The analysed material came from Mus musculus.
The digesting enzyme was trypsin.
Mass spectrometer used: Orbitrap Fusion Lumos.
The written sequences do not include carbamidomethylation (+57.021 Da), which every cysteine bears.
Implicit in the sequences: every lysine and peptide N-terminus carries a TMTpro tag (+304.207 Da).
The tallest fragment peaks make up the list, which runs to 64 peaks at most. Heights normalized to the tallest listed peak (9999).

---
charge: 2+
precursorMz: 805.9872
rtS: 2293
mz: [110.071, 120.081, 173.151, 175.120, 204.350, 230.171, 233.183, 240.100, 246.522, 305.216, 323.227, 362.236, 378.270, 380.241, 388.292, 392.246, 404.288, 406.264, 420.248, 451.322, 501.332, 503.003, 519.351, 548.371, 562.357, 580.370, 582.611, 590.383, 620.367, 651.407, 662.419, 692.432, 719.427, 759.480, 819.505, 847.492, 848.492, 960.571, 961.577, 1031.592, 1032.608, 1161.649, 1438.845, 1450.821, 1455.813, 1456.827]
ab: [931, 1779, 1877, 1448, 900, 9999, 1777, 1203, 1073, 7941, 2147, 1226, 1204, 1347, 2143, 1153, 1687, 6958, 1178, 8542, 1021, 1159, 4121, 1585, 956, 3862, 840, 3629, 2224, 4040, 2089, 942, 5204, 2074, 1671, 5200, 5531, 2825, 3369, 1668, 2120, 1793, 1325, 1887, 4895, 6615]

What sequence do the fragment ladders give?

In neutral form, the 2+ precursor at m/z 805.9872 has a mass of 1609.960 Da.

The y series is read from the C-terminus and starts from water plus a proton (19.018):
y1 451.322: +432.304 = K(+304.21)
y2 580.370: +129.048 = E
y3 651.407: +71.037 = A
Whole peptide (MH+) minus the last y ion: 959.56 = a gap, not read here

b ladder (N-terminus first), start = proton (1.007):
b1 406.264: +405.257 = T with the terminal +304.21
b2 519.351: +113.087 = L/I
b3 590.383: +71.032 = A
b4 719.427: +129.044 = E
b5 847.492: +128.065 = Q
b6 960.571: +113.079 = L/I
b7 1031.592: +71.021 = A
Step from the last b ion to MH+ less water: 561.36 = a gap that may be E + K(+304.21) (this step gives no order)

TIAEQLAEK matches; calculated mass 1609.954 Da. The ladders do not distinguish L from I.

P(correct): 0.99
Assignments: tag ion at 305.216 | a1 at 378.270 | b1 at 406.264 | y1 at 451.322 | b2-H2O at 501.332 | b2 at 519.351 | y2-H2O at 562.357 | y2 at 580.370 | b3 at 590.383 | y3 at 651.407 | b4 at 719.427 | b5 at 847.492 | b5 13C at 848.492 | b6 at 960.571 | b6 13C at 961.577 | b7 at 1031.592